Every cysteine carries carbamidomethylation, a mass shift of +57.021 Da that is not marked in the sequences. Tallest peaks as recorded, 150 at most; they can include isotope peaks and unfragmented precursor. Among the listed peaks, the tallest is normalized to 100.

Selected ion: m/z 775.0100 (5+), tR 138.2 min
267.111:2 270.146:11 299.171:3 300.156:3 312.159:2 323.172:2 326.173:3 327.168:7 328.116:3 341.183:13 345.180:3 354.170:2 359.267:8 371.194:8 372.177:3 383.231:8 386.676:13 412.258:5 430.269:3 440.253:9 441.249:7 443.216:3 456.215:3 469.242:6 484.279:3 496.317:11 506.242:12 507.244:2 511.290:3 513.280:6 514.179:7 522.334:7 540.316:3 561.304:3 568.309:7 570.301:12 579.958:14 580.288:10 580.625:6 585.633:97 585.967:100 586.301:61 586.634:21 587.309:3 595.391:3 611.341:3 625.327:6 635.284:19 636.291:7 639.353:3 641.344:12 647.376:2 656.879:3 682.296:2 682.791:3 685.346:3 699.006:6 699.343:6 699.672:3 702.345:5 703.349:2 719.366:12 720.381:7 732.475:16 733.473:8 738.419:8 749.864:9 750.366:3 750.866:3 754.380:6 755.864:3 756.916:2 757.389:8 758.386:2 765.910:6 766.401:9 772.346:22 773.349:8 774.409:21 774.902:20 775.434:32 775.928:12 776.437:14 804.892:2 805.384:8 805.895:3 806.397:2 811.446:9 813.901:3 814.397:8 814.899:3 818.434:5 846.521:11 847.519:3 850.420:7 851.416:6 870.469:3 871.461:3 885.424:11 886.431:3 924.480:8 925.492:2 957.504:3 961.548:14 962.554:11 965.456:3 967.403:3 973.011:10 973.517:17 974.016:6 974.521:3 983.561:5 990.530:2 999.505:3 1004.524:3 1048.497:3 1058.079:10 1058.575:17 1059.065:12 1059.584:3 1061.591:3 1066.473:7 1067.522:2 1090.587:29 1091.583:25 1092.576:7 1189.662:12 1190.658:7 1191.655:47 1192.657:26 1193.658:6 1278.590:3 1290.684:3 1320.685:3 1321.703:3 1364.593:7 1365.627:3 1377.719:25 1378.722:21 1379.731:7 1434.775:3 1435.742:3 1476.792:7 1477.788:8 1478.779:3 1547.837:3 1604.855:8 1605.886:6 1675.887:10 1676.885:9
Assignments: 359.267 y_3, 522.334 y_4, 732.475 y_6, 846.521 y_7, 961.548 y_8, 1090.587 y_9, 1189.662 y_10, 1290.684 y_11, 1377.719 y_12, 1434.775 y_13, 1547.837 y_14, 805.384 b_13++, 765.910 y_14-NH3++, 1365.627 b_11-H2O, 733.473 y_6 isotope, 847.519 y_7 isotope, 962.554 y_8 isotope, 1091.583 y_9 isotope, 1190.658 y_10 isotope, 1378.722 y_12 isotope, 1379.731 y_12 2nd isotope
Best match: VAWTEKMMDKYPEMVSRIKIGSTVEDNPLYVLK
Estimated confidence: good, 90%
Modified residues: none
Formula: C174H280N42O51S3
Calculated mass: 3869.9770 Da
Matched intensity: 17%
Protein: Mast cell carboxypeptidase A (CPA3, P15088)
Position in protein: 126-158

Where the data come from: Organism(s): Homo sapiens. The spectra were recorded with HCD fragmentation.